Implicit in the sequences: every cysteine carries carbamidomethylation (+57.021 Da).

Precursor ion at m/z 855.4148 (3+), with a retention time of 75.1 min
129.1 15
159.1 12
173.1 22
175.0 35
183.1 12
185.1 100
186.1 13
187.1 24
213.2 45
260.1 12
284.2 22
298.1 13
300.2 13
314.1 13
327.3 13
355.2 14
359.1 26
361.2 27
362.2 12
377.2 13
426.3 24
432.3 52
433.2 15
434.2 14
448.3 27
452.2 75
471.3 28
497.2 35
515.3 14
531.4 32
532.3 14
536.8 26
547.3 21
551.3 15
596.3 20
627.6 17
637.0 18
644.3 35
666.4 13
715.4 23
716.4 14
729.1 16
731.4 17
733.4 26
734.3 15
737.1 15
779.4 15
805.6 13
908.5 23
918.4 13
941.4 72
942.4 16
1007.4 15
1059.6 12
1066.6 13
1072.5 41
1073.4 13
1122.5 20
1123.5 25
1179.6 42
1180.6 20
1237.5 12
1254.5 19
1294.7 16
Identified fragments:
452.2 y4+
941.4 b8+
1179.6 y11+
1072.5 b9+
497.2 b4-H2O+
644.3 b5+
471.3 b8++
536.8 b9++
908.5 y8+
284.2 y2+
1122.5 y10+
1180.6 y11+ isotope
1254.5 b11-H2O+
637.0 b11++
942.4 b8+ isotope
129.1 y1-H2O+ or a1+
551.3 y5+
1007.4 b18++ or y9+
779.4 y7+
355.2 y3+
515.3 b4+
666.4 y6+
1073.4 b9+ isotope
Peptide matches:
  RNEDEPAEMLSIGDVEIDVPAHK, probability 0.99
Modified residues: none | Calculated monoisotopic mass: 2563.2224 Da | Error: +0.1 ppm | Intensity explained: 41% | Backbone bonds with an ion: 14 of 22 | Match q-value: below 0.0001 | Organism: Mycolicibacterium smegmatis | Residues whose order the peaks leave open: R1-D4, P6-E8, L10-S11, D14-V15, H22-K23

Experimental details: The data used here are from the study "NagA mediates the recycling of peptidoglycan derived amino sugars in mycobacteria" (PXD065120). Material from Mycolicibacterium smegmatis was analysed. Cells grown in 7H9 to OD600 0.8, lysed by lysozyme, bead-beating and sonication; proteins run briefly on SDS-PAGE, in-gel trypsin digestion; nanoLC on Orbitrap Fusion, HCD, label-free. Experimental condition: material: whole cells; medium: Middlebrook 7H9; time: mid-exponential phase (OD600 0.8); genotype: nagA deletion mutant. Protein cleavage by trypsin. Data acquired on Orbitrap Fusion. Fragments were measured at unit resolution, so match them within 0.5 m/z.